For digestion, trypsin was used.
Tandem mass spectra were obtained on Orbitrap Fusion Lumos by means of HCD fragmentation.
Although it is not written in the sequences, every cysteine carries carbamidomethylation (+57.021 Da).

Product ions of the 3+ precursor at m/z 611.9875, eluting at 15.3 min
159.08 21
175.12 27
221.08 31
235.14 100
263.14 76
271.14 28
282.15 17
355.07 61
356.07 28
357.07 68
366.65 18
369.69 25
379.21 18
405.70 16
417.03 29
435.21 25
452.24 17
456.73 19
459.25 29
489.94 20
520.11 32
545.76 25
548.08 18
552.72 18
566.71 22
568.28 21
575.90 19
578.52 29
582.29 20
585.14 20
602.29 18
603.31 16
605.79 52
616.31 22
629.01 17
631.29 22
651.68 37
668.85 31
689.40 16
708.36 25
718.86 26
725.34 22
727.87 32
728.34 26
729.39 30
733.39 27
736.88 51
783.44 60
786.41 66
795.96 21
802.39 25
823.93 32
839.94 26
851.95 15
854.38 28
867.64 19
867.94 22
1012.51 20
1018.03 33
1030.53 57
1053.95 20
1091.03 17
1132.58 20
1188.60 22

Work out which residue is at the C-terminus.
Arginine [R].

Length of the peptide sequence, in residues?
It contains 17 residues.

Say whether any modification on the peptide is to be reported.
Affirmative: a diglycine remnant of ubiquitin on K12.

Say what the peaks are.
y1 +R	175.12
y5	603.31
y9	1030.53
y11 +GT	1188.60
y13++ +NL	708.36
y14++ +G	736.88
y15++ +V	786.41
y16++ +Y	867.94
b2 +VY	263.14
y9-H2O	1012.51
y14-H2O++	727.87
a2	235.14
int. VGN	271.14

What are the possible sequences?
VYVGNLGTGAGK[GG]GELER, very high, 99%